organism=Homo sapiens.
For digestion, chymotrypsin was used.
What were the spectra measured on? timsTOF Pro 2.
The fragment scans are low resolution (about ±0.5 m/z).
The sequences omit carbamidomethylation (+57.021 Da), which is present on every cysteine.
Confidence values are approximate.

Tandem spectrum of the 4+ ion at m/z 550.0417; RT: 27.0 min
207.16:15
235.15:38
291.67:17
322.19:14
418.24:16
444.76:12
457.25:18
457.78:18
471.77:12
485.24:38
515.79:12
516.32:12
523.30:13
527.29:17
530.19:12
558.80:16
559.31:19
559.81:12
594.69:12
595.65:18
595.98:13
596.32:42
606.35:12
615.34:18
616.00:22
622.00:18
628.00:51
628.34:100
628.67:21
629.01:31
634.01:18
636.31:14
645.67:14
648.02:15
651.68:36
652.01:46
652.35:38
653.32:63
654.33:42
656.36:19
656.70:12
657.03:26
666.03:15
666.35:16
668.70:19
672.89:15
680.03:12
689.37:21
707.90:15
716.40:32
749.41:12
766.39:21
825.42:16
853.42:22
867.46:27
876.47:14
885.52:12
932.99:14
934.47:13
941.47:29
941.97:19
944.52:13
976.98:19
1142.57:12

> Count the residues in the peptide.
The peptide has 20 residues.

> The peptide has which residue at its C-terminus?
L/I, that is, leucine or isoleucine.

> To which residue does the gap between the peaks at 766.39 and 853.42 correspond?
With a residue mass of 87.03, serine (S) matches the gap of 87.03.

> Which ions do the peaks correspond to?
444.76 y8^2, 672.89 y12^2, 716.40 y13^2, 235.15 b2, 322.19 b3, 485.24 b4, 291.67 b5^2, 653.32 b6, 766.39 b7, 853.42 b8, 527.29 b10^2, 941.47 b17^2, 628.00 b17^3, 207.16 a2, 457.25 a4, 825.42 a8

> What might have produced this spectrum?
PHSYPALSAEQKKELSDIAL (high, 99%)